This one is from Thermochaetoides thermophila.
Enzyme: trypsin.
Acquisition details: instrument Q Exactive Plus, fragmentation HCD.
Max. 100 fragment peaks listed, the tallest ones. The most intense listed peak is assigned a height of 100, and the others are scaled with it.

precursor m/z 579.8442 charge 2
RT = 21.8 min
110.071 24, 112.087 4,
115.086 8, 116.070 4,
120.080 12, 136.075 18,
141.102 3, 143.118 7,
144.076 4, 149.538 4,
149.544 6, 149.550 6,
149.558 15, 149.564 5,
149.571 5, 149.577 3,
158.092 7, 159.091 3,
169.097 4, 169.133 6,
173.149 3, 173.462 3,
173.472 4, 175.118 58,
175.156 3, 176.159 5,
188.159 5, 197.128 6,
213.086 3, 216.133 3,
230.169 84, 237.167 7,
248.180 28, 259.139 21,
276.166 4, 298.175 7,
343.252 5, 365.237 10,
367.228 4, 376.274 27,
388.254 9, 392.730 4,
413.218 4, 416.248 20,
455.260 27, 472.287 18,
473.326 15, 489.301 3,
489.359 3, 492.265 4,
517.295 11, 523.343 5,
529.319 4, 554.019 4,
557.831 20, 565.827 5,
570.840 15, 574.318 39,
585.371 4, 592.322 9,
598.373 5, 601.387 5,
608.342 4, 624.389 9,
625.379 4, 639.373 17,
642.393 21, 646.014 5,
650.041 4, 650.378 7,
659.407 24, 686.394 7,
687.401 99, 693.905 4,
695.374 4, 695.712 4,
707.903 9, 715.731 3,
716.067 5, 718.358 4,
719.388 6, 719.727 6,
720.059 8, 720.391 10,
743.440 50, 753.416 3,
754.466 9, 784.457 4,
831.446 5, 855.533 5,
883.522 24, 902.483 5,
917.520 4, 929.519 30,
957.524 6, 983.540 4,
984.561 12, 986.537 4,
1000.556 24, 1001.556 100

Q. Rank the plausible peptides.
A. [TMT6plex]-WTGIPVTR
Assignment confidence: 0.99

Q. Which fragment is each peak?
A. 112.09 Imm-R-NH3, 158.09 y1-NH3+, 159.09 Imm-W, 175.12 y1+, 230.17 intact tag, 259.14 y2-NH3+, 276.17 y2+, 298.18 int PVT, 388.25 a1+, 416.25 b1+, 455.26 y4-NH3+, 472.29 y4+, 489.30 a2+, 517.30 b2+, 570.84 prec-H2O++, 574.32 b3+, 585.37 y5+, 642.39 y6+, 659.41 a4+, 687.40 b4+, 743.44 y7+, 784.46 b5+, 855.53 a6+, 883.52 b6+, 984.56 b7+

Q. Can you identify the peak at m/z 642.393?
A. Identity of m/z 642.393: y6+ - the last 6 residues (GIPVTR), charge 1+.

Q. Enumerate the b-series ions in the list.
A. b1, b2, b3, b4, b5, b6 and b7.

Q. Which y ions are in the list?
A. y1, y2, y4, y5, y6 and y7.